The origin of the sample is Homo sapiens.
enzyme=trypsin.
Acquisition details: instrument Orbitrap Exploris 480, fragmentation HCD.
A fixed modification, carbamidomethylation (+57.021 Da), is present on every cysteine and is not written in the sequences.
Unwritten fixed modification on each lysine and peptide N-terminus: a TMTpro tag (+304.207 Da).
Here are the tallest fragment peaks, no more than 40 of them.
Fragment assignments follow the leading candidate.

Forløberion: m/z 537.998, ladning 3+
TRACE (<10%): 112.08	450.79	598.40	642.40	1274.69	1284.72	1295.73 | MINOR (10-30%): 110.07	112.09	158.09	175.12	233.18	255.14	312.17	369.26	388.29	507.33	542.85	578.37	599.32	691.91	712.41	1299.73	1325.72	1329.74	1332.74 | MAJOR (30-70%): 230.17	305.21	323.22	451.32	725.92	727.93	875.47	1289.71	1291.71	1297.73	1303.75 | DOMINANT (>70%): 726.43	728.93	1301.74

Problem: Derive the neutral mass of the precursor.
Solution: The calculation (m/z − 1.00728) × 3 returns 1610.972 Da.

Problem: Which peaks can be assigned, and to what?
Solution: 175.12 (y1 +R) | 599.32 (y6) | 712.41 (y7 +I) | 875.47 (y8 +Y) | 369.26 (b1(2+) +K) | 450.79 (b2(2+) +Y) | 507.33 (b3(2+) +I) | 542.85 (b4(2+) +A) | 578.37 (b5(2+) +A) | 642.40 (b6(2+) +Q) | 158.09 (y1-NH3) | 255.14 (y2-NH3) | 312.17 (y3-NH3) | 112.09 (imm R-NH3) | 305.21 (tag ion)

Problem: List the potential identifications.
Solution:
1) KYIAAQGPR | 99%

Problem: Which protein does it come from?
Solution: Receptor-type tyrosine-protein phosphatase C (PTPRC, P08575), residues 721 to 729.

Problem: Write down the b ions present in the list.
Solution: b1, b2, b3, b4, b5 and b6.

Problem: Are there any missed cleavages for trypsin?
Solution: Yes, 1; the enzyme did not cut after K1.